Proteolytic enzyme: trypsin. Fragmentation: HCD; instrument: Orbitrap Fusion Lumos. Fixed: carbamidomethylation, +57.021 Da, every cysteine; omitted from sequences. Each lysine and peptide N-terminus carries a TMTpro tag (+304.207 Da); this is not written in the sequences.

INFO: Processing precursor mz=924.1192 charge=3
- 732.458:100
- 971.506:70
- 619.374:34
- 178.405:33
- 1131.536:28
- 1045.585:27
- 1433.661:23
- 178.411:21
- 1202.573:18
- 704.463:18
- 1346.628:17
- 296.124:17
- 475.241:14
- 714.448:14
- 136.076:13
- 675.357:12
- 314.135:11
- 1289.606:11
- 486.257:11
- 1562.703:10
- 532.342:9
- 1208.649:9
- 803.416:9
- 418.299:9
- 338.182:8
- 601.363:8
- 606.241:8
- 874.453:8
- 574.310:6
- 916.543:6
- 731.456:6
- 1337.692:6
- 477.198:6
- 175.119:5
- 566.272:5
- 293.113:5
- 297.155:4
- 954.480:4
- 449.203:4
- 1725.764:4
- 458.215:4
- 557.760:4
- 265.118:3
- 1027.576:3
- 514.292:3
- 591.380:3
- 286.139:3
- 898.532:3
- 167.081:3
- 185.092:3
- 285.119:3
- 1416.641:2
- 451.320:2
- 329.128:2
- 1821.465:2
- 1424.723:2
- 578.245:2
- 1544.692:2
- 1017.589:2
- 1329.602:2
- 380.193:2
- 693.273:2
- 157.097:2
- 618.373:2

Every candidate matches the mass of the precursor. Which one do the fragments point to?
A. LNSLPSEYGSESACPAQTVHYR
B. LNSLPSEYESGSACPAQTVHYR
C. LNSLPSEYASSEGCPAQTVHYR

Option B, LNSLPSEYESGSACPAQTVHYR.

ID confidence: 99%
Labelled peaks: 175.119 = y1 +R; 338.182 = y2 +Y; 475.241 = y3 +H; 574.310 = y4 +V; 675.357 = y5 +T; 803.416 = y6 +Q; 874.453 = y7 +A; 971.506 = y8 +P; 486.257 = y8^2; 1131.536 = y9 +C; 566.272 = y9^2; 1202.573 = y10 +A; 1289.606 = y11 +S; 1346.628 = y12 +G; 1433.661 = y13 +S; 1562.703 = y14 +E; 1725.764 = y15 +Y; 418.299 = b1 +L; 532.342 = b2 +N; 619.374 = b3 +S; 732.458 = b4 +L; 916.543 = b6 +PS; 1045.585 = b7 +E; 1208.649 = b8 +Y; 1337.692 = b9 +E; 1424.723 = b10 +S; 458.215 = y3-NH3; 954.480 = y8-NH3; 557.760 = y9-NH3^2; 1329.602 = y12-NH3; 1416.641 = y13-NH3; 1544.692 = y14-H2O; 601.363 = b3-H2O; 714.448 = b4-H2O; 898.532 = b6-H2O; 1027.576 = b7-H2O; 591.380 = a3; 704.463 = a4; 1017.589 = a7; 157.097 = PS-CO internal; 167.081 = PS-H2O internal; 185.092 = PS internal; 265.118 = EY-CO internal; 293.113 = EY internal; 296.124 = PSE-H2O internal; 297.155 = PAQ internal; 314.135 = PSE internal; 329.128 = ACP internal; 477.198 = PSEY internal; 606.241 = PSEYE internal; 693.273 = PSEYES internal; 136.076 = Imm-Y